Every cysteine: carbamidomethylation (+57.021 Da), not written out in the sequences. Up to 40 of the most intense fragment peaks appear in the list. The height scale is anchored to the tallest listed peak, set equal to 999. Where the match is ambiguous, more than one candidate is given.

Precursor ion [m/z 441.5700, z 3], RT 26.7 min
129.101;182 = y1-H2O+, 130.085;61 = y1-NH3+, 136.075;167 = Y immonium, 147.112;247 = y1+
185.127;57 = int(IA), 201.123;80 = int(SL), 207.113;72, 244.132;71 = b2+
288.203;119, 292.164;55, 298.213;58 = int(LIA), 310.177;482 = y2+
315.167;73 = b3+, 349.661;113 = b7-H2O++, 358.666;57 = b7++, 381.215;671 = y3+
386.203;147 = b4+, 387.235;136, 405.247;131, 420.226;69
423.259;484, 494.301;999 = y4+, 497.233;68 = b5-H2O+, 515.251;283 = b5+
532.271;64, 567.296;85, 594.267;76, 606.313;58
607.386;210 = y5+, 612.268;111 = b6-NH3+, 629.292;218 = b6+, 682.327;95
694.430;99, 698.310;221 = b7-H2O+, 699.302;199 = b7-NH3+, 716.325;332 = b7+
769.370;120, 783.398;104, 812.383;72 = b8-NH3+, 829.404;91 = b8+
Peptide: KDAAENSLIAYK (99%)
Modified residues: none | Monoisotopic mass: 1321.6878 Da | Mass error: +0.3 ppm | Matched intensity: 75% | Cleavages seen: 10 of 11 | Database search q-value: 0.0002

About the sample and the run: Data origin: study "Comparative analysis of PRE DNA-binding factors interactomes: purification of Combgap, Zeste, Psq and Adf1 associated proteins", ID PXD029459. Sample: Drosophila melanogaster. Sample details: strain: S2 cells; material: nuclear extract; extract: immunoprecipitation eluate. Digestion: trypsin. Analysis was carried out on Orbitrap Fusion Lumos.